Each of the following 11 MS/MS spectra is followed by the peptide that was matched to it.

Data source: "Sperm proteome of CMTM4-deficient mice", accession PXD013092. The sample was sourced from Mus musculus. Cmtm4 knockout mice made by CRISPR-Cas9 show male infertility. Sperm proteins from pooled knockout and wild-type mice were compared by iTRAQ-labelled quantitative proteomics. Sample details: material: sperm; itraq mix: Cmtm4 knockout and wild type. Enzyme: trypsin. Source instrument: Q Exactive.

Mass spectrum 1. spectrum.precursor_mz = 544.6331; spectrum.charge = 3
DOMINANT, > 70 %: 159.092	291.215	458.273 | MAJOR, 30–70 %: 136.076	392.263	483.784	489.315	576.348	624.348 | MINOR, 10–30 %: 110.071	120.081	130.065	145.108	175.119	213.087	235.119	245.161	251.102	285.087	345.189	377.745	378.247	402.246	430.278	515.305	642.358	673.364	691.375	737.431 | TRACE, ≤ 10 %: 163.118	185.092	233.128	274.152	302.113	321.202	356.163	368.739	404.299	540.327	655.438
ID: (itraq4)-EALPSIWDSPTK(itraq4) (99%)
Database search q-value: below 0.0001
Organism: Mus musculus
Residues the ladder does not order: P4-S5, I6-W7
Peak assignments: tag ion (145.108) | imm W (159.092) | int PS (185.092) | y3 2+ (245.161) | b1 (274.152) | y1 (291.215) | int WD (302.113) | b2 (345.189) | y2 (392.263) | a3 (430.278) | b3 (458.273) | y3 (489.315) | y4 (576.348) | b5-H2O (624.348) | b5 (642.358) | y5-H2O (673.364) | y5 (691.375) | b6-H2O (737.431)

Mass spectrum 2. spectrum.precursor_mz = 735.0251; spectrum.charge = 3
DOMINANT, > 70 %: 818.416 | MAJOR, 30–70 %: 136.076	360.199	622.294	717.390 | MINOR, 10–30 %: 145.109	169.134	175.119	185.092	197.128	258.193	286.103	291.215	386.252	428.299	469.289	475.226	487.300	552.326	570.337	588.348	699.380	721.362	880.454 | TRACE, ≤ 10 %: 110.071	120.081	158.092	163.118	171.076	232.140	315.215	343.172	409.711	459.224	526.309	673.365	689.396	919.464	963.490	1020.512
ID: (itraq4)-IQTTEYTSDTTPVFDQGR (99%)
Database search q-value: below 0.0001
Organism: Mus musculus
Residues the ladder does not order: T7-D9
Peak assignments: imm F (120.081) | imm Y (136.076) | tag ion (145.109) | y1-NH3 (158.092) | int PV-CO (169.134) | y1 (175.119) | int PV (197.128) | y2 (232.140) | b1 (258.193) | y3-NH3 (343.172) | y3 (360.199) | b2 (386.252) | y7 2+ (409.711) | int PVFD (459.224) | b3-H2O (469.289) | y4 (475.226) | b3 (487.300) | b4-H2O (570.337) | b4 (588.348) | y5 (622.294) | a5 (689.396) | b5-H2O (699.380) | b5 (717.390) | y6 (721.362) | y7 (818.416) | b6 (880.454) | y8 (919.464) | b7-H2O (963.490) | y9 (1020.512)

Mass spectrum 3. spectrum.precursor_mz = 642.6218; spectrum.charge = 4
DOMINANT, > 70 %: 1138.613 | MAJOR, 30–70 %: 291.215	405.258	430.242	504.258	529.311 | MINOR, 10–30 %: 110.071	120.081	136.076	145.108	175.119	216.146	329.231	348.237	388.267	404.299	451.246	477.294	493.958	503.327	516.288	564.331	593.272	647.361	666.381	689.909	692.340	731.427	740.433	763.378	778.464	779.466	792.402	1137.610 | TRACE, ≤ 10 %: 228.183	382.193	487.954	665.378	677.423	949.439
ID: (itraq4)-ALPGHLK(itraq4)PFETLLSQNQGGK(itraq4) (90%)
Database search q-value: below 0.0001
Residues the ladder does not order: P3-K7, P8-E10, L12-Q15, N16-Q17
Peak assignments: imm H (110.071) | imm F (120.081) | tag ion (145.108) | b1 (216.146) | y1 (291.215) | b2 (329.231) | y2 (348.237) | y3 (405.258) | b11 3+ (493.958) | b7 2+ (503.327) | y4-NH3 (516.288) | y5 (647.361) | int PGHLK(itraq4) (677.423) | b10 2+ (689.909) | b11-H2O 2+ (731.427) | b11 2+ (740.433)

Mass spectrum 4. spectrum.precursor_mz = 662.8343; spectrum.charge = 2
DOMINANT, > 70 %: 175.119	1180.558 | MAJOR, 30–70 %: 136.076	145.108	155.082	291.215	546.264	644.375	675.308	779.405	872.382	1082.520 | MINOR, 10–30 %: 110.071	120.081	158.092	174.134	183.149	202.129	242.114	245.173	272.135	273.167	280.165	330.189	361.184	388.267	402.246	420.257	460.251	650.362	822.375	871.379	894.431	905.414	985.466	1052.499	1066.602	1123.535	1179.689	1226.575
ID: (itraq4)-GAGTDEFTLNR (99%)
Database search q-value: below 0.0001
Organism: Mus musculus
Residues the ladder does not order: L9-N10
Peak assignments: imm F (120.081) | tag ion (145.108) | y1-NH3 (158.092) | a1 (174.134) | y1 (175.119) | b1 (202.129) | a2 (245.173) | y2-NH3 (272.135) | b2 (273.167) | b3 (330.189) | y3 (402.246) | b5 (546.264) | y5 (650.362) | b6 (675.308) | y6 (779.405) | b7 (822.375) | y7 (894.431) | b8-H2O (905.414) | y9 (1052.499) | y10 (1123.535)

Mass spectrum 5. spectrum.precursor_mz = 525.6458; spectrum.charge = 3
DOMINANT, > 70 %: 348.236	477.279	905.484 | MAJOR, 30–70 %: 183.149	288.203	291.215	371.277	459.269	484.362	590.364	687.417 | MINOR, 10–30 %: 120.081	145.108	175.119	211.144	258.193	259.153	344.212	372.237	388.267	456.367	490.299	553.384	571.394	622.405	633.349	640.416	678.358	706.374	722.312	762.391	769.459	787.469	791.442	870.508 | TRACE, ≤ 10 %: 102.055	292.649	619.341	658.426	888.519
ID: (itraq4)-LLLSSETPIEGK(itraq4) (99%)
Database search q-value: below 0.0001
Organism: Mus musculus
Residues the ladder does not order: none
Peak assignments: imm E (102.055) | tag ion (145.108) | int PI-CO (183.149) | int PI (211.144) | b1 (258.193) | y1 (291.215) | y5 2+ (344.212) | y2 (348.236) | b2 (371.277) | a3 (456.367) | y3-H2O (459.269) | y3 (477.279) | b3 (484.362) | b4-H2O (553.384) | b4 (571.394) | y4 (590.364) | b5-H2O (640.416) | b5 (658.426) | y5 (687.417) | b6-H2O (769.459) | b6 (787.469) | b7-H2O (870.508) | b7 (888.519)

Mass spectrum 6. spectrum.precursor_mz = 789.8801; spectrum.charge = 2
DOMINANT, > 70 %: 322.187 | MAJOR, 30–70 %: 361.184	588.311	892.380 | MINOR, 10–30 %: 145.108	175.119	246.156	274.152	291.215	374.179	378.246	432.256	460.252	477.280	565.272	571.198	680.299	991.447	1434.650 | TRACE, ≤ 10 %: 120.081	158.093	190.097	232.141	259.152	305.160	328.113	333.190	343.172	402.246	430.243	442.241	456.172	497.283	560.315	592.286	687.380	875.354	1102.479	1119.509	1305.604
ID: (itraq4)-ESVQVPDDQDFR (99%)
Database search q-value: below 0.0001
Organism: Mus musculus
Residues the ladder does not order: P6-D7, Q9-D10
Peak assignments: imm F (120.081) | tag ion (145.108) | y1-NH3 (158.093) | y1 (175.119) | a1 (246.156) | b1 (274.152) | y2-NH3 (305.160) | y2 (322.187) | int PDD (328.113) | a2 (333.190) | b2-H2O (343.172) | b2 (361.184) | a3 (432.256) | b3-H2O (442.241) | int PDDQ (456.172) | b3 (460.252) | a4 (560.315) | y4 (565.272) | int PDDQD (571.198) | b4 (588.311) | y5 (680.299) | b5 (687.380) | y7-NH3 (875.354) | y7 (892.380) | y8 (991.447) | y9-NH3 (1102.479) | y9 (1119.509) | y11 (1305.604)

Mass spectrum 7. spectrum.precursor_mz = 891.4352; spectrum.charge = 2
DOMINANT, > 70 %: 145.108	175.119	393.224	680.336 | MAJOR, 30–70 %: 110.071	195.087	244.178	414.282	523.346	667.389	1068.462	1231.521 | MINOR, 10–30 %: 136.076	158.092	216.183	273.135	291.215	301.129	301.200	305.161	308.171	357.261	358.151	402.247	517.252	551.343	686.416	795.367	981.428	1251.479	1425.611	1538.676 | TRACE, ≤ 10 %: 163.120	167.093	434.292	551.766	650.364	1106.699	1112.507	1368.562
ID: (itraq4)-VIGHYSGEDATDAFR (99%)
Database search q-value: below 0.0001
Organism: Mus musculus
Residues the ladder does not order: G7-E8, A10-D12, A13-F14
Peak assignments: imm H (110.071) | imm Y (136.076) | tag ion (145.108) | y1-NH3 (158.092) | int GH-CO (167.093) | y1 (175.119) | int GH (195.087) | a1 (216.183) | b1 (244.178) | int HY-CO (273.135) | int HY (301.129) | y2-NH3 (305.161) | int IGH (308.171) | b2 (357.261) | int GHY (358.151) | y3 (393.224) | b3 (414.282) | a4 (523.346) | b4 (551.343) | b9 2+ (551.766) | y6 (680.336) | y7 (795.367) | y9 (981.428) | y10 (1068.462) | y11 (1231.521) | y13 (1425.611) | y14 (1538.676)

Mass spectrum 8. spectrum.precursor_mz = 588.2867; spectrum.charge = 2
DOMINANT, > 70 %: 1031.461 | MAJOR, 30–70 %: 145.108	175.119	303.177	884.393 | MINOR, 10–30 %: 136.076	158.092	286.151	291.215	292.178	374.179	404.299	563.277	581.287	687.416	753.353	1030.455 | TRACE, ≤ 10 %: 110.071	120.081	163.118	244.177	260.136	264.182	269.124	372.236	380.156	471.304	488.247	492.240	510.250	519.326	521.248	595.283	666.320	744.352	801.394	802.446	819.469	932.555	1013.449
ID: (itraq4)-FMSAYEQR (99%)
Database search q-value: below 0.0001
Organism: Mus musculus
Residues the ladder does not order: none
Peak assignments: imm F (120.081) | imm Y (136.076) | tag ion (145.108) | y1-NH3 (158.092) | y1 (175.119) | a1 (264.182) | y2-NH3 (286.151) | b1 (292.178) | y2 (303.177) | b3-H2O (492.240) | b3 (510.250) | b4-H2O (563.277) | b4 (581.287) | y4 (595.283) | y5 (666.320) | b5 (744.352) | y6 (753.353) | y7 (884.393)

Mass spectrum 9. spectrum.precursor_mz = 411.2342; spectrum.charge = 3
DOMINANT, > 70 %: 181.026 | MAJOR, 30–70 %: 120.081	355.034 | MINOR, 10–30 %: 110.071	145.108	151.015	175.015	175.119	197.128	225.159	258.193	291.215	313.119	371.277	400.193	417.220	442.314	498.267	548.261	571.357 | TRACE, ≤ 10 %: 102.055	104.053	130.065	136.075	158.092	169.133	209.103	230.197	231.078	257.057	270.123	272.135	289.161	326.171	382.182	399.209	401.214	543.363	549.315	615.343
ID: (itraq4)-LLAELMQNR (99%)
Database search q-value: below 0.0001
Organism: Mus musculus
Residues the ladder does not order: none
Peak assignments: imm E (102.055) | imm M (104.053) | tag ion (145.108) | y1-NH3 (158.092) | y1 (175.119) | a1 (230.197) | b1 (258.193) | y2-NH3 (272.135) | y2 (289.161) | b2 (371.277) | y3-H2O (399.209) | y3-NH3 (400.193) | y3 (417.220) | b3 (442.314) | a4 (543.363) | y4 (548.261) | b4 (571.357)

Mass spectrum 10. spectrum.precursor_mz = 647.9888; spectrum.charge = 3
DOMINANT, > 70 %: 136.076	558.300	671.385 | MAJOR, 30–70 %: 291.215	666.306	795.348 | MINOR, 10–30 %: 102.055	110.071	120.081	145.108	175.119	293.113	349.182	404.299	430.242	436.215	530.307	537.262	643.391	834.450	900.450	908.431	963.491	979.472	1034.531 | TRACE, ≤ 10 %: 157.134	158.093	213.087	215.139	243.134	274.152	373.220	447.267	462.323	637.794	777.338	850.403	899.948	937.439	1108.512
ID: (itraq4)-EVGQIYEALEETSSSR (99%)
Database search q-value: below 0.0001
Organism: Mus musculus
Residues the ladder does not order: none
Peak assignments: imm E (102.055) | imm Y (136.076) | tag ion (145.108) | y1-NH3 (158.093) | y1 (175.119) | int LE-CO (215.139) | int LE (243.134) | b1 (274.152) | int YE (293.113) | y3 (349.182) | b2 (373.220) | b3 (430.242) | y4 (436.215) | a4 (530.307) | y5 (537.262) | b4 (558.300) | a5 (643.391) | y6 (666.306) | b5 (671.385) | y7-H2O (777.338) | y7 (795.348) | b6 (834.450) | y8 (908.431) | b7 (963.491) | y9 (979.472) | b8 (1034.531) | y10 (1108.512)

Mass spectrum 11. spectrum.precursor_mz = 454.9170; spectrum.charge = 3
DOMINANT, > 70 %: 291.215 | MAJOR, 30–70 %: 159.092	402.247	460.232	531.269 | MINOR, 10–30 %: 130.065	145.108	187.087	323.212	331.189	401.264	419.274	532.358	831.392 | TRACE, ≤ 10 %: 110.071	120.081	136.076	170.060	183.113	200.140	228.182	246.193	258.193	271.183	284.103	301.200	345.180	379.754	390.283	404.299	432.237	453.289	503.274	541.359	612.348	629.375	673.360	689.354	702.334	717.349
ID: (itraq4)-WEAWNLQK(itraq4) (99%)
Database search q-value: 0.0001
Organism: Mus musculus
Residues the ladder does not order: none
Peak assignments: tag ion (145.108) | imm W (159.092) | y1 (291.215) | b1 (331.189) | y2-H2O (401.264) | y2-NH3 (402.247) | y2 (419.274) | a2 (432.237) | b2 (460.232) | a3 (503.274) | b3 (531.269) | y3 (532.358) | y4-NH3 (629.375) | a4 (689.354) | b4 (717.349) | b5 (831.392)